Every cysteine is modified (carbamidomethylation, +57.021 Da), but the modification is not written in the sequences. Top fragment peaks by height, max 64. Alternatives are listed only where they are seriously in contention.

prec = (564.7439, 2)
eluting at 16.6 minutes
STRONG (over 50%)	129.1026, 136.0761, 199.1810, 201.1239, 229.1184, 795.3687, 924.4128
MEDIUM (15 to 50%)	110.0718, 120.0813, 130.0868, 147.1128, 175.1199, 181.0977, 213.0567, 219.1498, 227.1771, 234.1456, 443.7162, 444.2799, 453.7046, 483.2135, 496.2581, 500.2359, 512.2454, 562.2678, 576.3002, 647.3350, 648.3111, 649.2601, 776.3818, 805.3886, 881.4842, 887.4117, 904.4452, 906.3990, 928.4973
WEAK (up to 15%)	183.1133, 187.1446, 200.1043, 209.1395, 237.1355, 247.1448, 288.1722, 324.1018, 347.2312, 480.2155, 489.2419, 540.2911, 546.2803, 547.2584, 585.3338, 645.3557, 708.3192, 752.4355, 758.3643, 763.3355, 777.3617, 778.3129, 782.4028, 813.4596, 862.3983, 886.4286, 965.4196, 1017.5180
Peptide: YCCSNPLSK - 0.99
Modifications: only the fixed ones; Elemental formula: C46H73N13O16S2; Theoretical neutral mass: 1127.4740 Da; Mass error: -0.6 ppm; Intensity explained: 22%; Bond coverage: 7 of 8; Protein match: Protein shisa-5 (shisa10.1, Q1LXB2); Residues: 55-63; Neutral mass: 1127.473 Da
Assignments:
y1-H2O	129.1026
y1-NH3	130.0868
imm(Y)	136.0761
y1	147.1128
y2	234.1456
b2	324.1018
y3	347.2312
y4	444.2799
y8 2+	483.2135
y6	645.3557
y7	805.3886
y8	965.4196

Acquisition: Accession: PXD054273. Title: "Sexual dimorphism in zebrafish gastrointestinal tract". Species sampled: Danio rerio. Recorded for this sample: material: gastrointestinal tract. Proteins were proteolysed with trypsin. The instrument was Q Exactive HF, and the fragmentation method was HCD.